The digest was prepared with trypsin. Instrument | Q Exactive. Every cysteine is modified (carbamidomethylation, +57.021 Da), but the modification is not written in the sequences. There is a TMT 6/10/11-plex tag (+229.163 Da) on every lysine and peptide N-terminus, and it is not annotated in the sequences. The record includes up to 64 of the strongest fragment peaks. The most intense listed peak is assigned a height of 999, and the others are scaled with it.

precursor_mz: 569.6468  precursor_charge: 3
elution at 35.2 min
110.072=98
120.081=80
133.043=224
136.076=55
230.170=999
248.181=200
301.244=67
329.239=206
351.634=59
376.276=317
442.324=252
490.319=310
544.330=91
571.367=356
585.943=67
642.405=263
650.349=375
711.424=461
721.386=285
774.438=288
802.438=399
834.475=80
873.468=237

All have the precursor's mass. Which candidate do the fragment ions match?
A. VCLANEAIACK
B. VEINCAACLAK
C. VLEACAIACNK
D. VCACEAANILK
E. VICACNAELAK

VLEACAIACNK, candidate C. The number of matched b and y ions is 2 for A, 3 for B, 11 for C, 2 for D and 3 for E.

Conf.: 99%
Fragment matches:
230.170	whole tag
802.438	b5+
650.349	y3+
571.367	b3+
376.276	y1+
490.319	y2+
774.438	a5+
721.386	y4+
642.405	b4+
442.324	b2+
873.468	b6+
133.043	immonium C(cam)
329.239	b1+
834.475	y5+
301.244	a1+